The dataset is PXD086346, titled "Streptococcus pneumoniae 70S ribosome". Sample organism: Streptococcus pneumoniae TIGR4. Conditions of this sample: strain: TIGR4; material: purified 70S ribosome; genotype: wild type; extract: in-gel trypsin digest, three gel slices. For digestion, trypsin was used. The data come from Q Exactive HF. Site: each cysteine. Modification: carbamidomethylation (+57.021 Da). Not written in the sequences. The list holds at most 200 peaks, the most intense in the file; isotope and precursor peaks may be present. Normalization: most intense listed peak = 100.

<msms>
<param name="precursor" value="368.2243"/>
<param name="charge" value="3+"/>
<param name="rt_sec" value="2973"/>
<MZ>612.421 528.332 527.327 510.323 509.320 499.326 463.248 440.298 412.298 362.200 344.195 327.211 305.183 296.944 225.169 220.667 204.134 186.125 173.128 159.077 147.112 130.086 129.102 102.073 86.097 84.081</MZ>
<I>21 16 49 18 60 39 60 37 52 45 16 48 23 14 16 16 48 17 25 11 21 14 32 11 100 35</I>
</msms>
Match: RLGLSLTGTGK
Confidence in the match: confident
Next best: none close
PTMs: none | Molecular formula: C47H87N15O15 | Theoretical neutral mass: 1101.6506 Da | Error: +0.4 ppm | Protein: Small ribosomal subunit protein uS4 (rpsD, P66565) | Location: 14-24 | Protein's organism: Streptococcus pneumoniae | Neutral mass: 1101.651 Da | Order not shown by the fragments: R1-G3
Fragment ions:
imm(L/I)	86.097
y5	463.248
b5-H2O	509.320
a4	412.298
b5	527.327
b3	327.211
y2	204.134
y4	362.200
b4	440.298
imm(K-NH3)	84.081
y1-H2O	129.102
y3	305.183
y1	147.112
b5-H2O iso1	510.323
y4-H2O	344.195
b5 iso1	528.332
y1-NH3	130.086
int. TG	159.077